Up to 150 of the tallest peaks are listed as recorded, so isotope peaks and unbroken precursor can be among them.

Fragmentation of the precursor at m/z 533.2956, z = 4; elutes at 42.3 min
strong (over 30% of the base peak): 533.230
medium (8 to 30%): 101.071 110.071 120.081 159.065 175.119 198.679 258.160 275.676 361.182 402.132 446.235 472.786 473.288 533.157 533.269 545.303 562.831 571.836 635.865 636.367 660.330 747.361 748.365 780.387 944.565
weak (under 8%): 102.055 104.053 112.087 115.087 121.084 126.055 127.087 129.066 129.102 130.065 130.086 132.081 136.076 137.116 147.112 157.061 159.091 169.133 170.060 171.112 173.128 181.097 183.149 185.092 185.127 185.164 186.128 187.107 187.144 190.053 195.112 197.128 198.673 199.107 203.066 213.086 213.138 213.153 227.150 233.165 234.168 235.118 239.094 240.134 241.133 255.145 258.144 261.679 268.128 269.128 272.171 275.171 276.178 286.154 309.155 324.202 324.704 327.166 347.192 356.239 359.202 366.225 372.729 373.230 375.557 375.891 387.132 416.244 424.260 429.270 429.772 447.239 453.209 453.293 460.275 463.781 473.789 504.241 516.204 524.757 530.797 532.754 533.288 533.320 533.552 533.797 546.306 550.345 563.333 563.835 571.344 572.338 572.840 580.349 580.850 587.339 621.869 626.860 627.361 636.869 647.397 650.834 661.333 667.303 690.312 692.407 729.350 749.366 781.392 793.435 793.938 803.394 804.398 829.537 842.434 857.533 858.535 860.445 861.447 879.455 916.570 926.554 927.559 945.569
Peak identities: y1+ (175.119); y2+ (272.171); y3+ (359.202); y4+ (446.235); y5+ (545.303); y6+ (660.330); y7+ (747.361); y8+ (860.445); b3+ (356.239); b4+ (453.293); b4++ (227.150); b5+ (550.345); b5++ (275.676); b6+ (647.397); b6++ (324.202); b7++ (372.729); b8+ (857.533); b8++ (429.270); b9+ (944.565); b9++ (472.786); b11++ (571.836); b12++ (635.865); b13++ (692.407); b15++ (793.435); y2-NH3+ (255.145); y7-H2O+ (729.350); y8-H2O+ (842.434); y17-NH3++ (879.455); b9-H2O+ (926.554); b9-H2O++ (463.781); b11-H2O++ (562.831); b12-H2O++ (626.860); a8+ (829.537); a9+ (916.570); int. PT-CO (171.112); int. PT-H2O (181.097); int. SP (185.092); int. VS (187.107); int. PP (195.112); int. PT (199.107); int. SD (203.066); int. PTQ-H2O (309.155); int. PTQ (327.166); Q immonium (101.071); R-NH3 immonium (112.087); b5++ isotope (276.178); b6++ isotope (324.704); b7++ isotope (373.230); b8++ isotope (429.772); y4+ isotope (447.239); b9++ isotope (473.288); b9++ 2nd isotope (473.789); y5+ isotope (546.306); b11-H2O++ isotope (563.333); b11-H2O++ 2nd isotope (563.835); b11++ isotope (572.338); b11++ 2nd isotope (572.840); b12-H2O++ isotope (627.361); b12++ isotope (636.367); b12++ 2nd isotope (636.869); y6+ isotope (661.333); y7+ isotope (748.365); y7+ 2nd isotope (749.366); b15++ isotope (793.938); b8+ isotope (858.535); y8+ isotope (861.447); b9-H2O+ isotope (927.559); b9+ isotope (945.569)
Proposed sequence: RKAPPPPISPTQLSDVSSPR - 99%
Chemical formula: C93H156N28O29; Backbone bonds with an ion: 16 of 19; Protein match: Ankycorbin (RAI14, Q9P0K7); Species: Homo sapiens; Measured neutral mass: 2129.153 Da; Order taken from the database: R1-A3, P10-T11

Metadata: Species sampled: Homo sapiens. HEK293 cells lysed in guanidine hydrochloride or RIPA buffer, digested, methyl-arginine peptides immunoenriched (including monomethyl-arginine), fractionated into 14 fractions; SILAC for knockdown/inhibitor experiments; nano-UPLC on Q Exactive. Recorded for this sample: strain: HEK293; material: cells; method: SILAC labelling; fraction: 03. The protease used was trypsin. Fragmentation was done with HCD.